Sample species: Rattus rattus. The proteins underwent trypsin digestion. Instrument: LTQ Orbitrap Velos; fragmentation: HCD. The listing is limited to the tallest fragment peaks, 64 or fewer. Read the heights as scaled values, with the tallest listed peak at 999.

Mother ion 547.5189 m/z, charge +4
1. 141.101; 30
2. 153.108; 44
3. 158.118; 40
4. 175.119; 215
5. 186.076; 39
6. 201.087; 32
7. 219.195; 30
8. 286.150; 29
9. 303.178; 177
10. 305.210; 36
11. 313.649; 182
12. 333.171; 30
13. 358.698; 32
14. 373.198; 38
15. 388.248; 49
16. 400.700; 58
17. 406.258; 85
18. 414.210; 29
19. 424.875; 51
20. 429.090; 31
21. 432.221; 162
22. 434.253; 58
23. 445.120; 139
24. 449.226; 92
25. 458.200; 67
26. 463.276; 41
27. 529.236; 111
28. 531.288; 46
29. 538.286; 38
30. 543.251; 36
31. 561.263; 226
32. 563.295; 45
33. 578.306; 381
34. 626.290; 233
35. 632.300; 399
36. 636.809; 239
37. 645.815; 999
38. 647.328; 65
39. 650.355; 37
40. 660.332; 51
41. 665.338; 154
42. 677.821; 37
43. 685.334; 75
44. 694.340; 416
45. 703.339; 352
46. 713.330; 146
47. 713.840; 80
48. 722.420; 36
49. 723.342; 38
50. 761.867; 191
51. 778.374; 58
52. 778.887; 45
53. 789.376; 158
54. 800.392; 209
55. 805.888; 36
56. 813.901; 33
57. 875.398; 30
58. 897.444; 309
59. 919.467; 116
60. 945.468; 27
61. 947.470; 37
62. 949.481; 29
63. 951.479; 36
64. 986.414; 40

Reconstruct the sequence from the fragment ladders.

With m/z 547.5189 and charge 4+, the precursor has a neutral mass of 2186.046 Da.

Start at 19.018 (water plus a proton) and follow the y series from the C-terminus:
y1 175.119: +156.101 = R
y2 303.178: +128.059 = Q
y3 432.221: +129.043 = E
y4 561.263: +129.042 = E
y5 632.300: +71.037 = A
y6 703.339: +71.039 = A
y7 800.392: +97.053 = P
y8 897.444: +97.052 = P
From the last y ion to the intact peptide (MH+): 1289.61 = an unassigned stretch

Reading from the N-terminal end, the b series starts at a proton (1.007):
b1 406.258: +405.251 = T with the terminal +304.21
b2 463.276: +57.018 = G
b3 578.306: +115.030 = D
b4 665.338: +87.032 = S

The complement of y 897.444 lies 625.28 from b 665.338: an unassigned stretch

Together the steps give [iTRAQ8plex]-TGDS[625.28 Da]PPAAEEQR, with each open stretch written as its mass.

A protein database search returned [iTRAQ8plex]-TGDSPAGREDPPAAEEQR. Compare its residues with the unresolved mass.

The gap of 625.28 is PAGRED, calculated 625.282.
The whole peptide comes to 2186.051 Da, against 2186.046 measured.

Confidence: confident
Labelled peaks: 175.119 (y1) | 303.178 (y2) | 432.221 (y3) | 561.263 (y4) | 632.300 (y5) | 703.339 (y6) | 800.392 (y7) | 400.700 (y7^2) | 897.444 (y8) | 449.226 (y8^2) | 677.821 (y12^2) | 713.330 (y13^2) | 761.867 (y14^2) | 406.258 (b1) | 463.276 (b2) | 578.306 (b3) | 665.338 (b4) | 645.815 (b10^2) | 694.340 (b11^2) | 813.901 (b14^2) | 286.150 (y2-17) | 414.210 (y3-18) | 543.251 (y4-18) | 685.334 (y6-18) | 647.328 (b4-18) | 636.809 (b10-18^2) | 201.087 (AE internal) | 458.200 (GRED internal) | 626.290 (PAGRED internal) | 305.210 (intact tag) | 713.840 (y13^2 13C)